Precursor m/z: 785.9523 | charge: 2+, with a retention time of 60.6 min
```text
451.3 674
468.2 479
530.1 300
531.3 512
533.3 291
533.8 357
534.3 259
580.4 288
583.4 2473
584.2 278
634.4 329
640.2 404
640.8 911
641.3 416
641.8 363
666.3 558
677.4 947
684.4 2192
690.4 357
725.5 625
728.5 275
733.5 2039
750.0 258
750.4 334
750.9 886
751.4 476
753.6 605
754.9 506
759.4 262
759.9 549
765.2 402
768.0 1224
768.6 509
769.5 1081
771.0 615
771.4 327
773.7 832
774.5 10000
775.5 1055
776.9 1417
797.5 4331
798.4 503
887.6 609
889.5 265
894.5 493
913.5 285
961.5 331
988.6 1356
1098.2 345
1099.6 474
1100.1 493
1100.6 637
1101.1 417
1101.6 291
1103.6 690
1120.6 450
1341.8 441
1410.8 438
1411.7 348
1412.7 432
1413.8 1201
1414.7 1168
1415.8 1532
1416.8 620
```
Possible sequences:
#1 (tmtpro)-YDTLPPEK(tmtpro) 99%
Modified residues: a TMTpro tag on the N-terminus and a TMTpro tag on K8 | Molecular formula: C60[13C]14H117N11[15N]4O21 | Monoisotopic mass: 1569.8900 Da | Mass error: +0.1 ppm | Backbone bonds with an ion: 7 of 7 | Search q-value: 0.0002 | From protein: D-alanyl-D-alanine carboxypeptidase (KY5_7901, A0A291QMI9) | Protein positions: 174-181 | Taxon: Streptomyces formicae | Neutral mass: 1569.890 Da | Order taken from the database: none
What each peak is: y1 (451.3), b1 (468.2), y2 (580.4), b2 (583.4), b2 isotope (584.2), b3-H2O (666.3), y3 (677.4), b3 (684.4), a4 (769.5), y4 (774.5), y4 isotope (775.5), parent-H2O(2+) (776.9), b4 (797.5), b4 isotope (798.4), y5 (887.6), b5 (894.5), y6 (988.6), y7 (1103.6), b7 (1120.6)

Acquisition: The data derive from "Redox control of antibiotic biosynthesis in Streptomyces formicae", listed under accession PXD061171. Source organism: Streptomyces formicae. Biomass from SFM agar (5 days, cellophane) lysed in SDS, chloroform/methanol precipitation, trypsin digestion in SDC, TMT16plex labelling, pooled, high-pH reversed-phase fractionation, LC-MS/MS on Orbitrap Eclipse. The sample: material: whole-cell biomass; medium: SFM agar; time: 5 days growth. Digestion was done with trypsin. Mass spectrometer Orbitrap Eclipse, fragmentation CID. Fragment masses are of low resolution, good to about 0.5 m/z.